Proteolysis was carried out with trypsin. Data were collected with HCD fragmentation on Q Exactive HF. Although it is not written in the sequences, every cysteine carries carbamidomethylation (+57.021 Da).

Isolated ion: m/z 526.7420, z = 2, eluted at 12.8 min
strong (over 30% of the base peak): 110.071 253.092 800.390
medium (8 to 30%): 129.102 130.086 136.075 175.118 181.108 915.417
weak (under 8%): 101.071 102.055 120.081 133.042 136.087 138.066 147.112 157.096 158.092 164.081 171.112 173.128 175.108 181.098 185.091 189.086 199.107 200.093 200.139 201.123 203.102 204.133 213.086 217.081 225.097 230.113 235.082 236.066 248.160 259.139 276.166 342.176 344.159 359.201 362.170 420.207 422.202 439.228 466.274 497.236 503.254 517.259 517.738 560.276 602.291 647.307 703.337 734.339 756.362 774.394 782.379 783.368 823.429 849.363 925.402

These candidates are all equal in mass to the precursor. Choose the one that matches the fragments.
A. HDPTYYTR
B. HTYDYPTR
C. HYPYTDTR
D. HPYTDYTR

A, which is HDPTYYTR.

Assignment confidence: very high, 99%
Fragment annotation: 110.071 (H immonium) | 136.075 (Y immonium) | 158.092 (y1-NH3) | 171.112 (int PT-CO) | 175.118 (y1) | 181.098 (int PT-H2O) | 185.091 (int DP-CO) | 199.107 (int PT) | 213.086 (int DP) | 225.097 (a2) | 235.082 (b2-H2O) | 253.092 (b2) | 259.139 (y2-NH3) | 276.166 (y2) | 344.159 (int PTY-H2O) | 362.170 (int PTY) | 422.202 (y3-NH3) | 439.228 (y3) | 517.738 (precursor-H2O++) | 602.291 (y4) | 703.337 (y5) | 782.379 (y6-H2O) | 783.368 (y6-NH3) | 800.390 (y6) | 915.417 (y7)